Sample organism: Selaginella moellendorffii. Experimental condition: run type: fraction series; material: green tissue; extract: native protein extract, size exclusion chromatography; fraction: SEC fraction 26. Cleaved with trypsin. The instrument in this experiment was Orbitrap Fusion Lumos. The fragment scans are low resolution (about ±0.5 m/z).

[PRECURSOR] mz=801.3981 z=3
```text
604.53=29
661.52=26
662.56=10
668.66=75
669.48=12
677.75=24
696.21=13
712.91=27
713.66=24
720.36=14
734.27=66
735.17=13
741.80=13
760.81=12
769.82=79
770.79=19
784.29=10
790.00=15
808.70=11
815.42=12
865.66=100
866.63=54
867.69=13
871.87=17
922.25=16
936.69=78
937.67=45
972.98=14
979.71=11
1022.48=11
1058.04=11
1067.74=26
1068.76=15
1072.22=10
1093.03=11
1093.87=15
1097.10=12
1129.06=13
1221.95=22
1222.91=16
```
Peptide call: IPVQAHFGELDQMAGFSDVAAAK - good, 90%
Chemical formula: C107H164N28O33S; Monoisotopic mass: 2401.1736 Da; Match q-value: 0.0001; Source protein: Dienelactone hydrolase domain-containing protein (SELMODRAFT_270519, D8R3G9); Species: Selaginella moellendorffii; Precursor neutral mass: 2401.172 Da; Residues the ladder does not order: I1-E9, L10-D11, S17-V19, A20-K23
Labelled peaks: 604.53: b11++, 661.52: y7, 662.56: y7 M+1, 668.66: b12++, 734.27: b13++, 769.82: b14++, 808.70: y8, 865.66: y9, 866.63: y9 M+1, 871.87: b16++, 936.69: y10, 937.67: y10 M+1, 979.71: b9, 1022.48: b19++, 1067.74: y11, 1068.76: y11 M+1